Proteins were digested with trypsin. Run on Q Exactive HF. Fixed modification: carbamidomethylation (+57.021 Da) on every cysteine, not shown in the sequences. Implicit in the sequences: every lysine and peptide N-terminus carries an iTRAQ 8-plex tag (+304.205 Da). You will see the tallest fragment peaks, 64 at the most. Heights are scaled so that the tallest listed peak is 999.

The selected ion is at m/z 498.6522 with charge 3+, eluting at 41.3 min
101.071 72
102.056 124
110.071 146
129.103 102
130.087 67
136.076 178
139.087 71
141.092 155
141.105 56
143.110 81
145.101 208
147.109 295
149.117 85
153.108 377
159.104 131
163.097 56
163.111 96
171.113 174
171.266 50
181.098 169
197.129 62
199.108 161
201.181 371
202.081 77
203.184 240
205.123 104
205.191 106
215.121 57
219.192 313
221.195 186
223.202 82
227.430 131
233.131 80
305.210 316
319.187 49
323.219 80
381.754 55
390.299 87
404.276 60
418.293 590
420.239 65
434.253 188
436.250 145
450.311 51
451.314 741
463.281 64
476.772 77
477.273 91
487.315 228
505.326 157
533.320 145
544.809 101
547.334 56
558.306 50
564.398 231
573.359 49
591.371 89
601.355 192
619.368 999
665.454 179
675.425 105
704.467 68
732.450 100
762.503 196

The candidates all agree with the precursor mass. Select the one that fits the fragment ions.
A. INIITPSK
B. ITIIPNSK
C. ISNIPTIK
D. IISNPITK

Candidate C, ISNIPTIK.

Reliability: 99%
Assigned peaks: 305.21: intact tag | 381.75: y_4²⁺ | 390.30: a_1 | 418.29: b_1 | 451.31: y_1 | 487.32: b_2-H2O | 505.33: b_2 | 564.40: y_2 | 591.37: a_3 | 601.36: b_3-H2O | 619.37: b_3 | 665.45: y_3 | 732.45: b_4 | 762.50: y_4